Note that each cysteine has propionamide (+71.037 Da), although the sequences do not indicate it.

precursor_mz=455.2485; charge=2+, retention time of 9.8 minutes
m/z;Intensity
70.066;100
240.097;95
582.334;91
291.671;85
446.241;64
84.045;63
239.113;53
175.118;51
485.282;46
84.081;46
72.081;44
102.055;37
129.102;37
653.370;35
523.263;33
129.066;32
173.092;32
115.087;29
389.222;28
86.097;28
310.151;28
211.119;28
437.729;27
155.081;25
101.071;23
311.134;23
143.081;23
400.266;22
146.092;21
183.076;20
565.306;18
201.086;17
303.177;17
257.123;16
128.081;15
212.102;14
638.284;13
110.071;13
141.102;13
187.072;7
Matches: {"QQAPPVRN": "98%"}
PTMs: none; Calculated mass: 908.4828 Da; Explained intensity: 58%; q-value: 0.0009; From protein: Dihydropyrimidinase-related protein 2 (DPYSL2, Q16555); Location: 526-533; Taxon: Homo sapiens
Peak assignments:
  70.066 imm P
  72.081 imm V
  84.045 imm Q-NH3
  101.071 a1
  239.113 b2-H2O
  240.097 b2-NH3
  257.123 b2
  291.671 y5²⁺
  310.151 b3-H2O
  311.134 b3-NH3
  389.222 b7²⁺
  446.241 parent-H2O²⁺
  485.282 y4
  565.306 y5-NH3
  582.334 y5
  653.370 y6

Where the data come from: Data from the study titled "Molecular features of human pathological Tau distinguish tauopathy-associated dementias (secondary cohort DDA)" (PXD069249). Sample from Homo sapiens. The proteins were cleaved with trypsin. Fragment spectra were generated by HCD and measured on Q Exactive HF.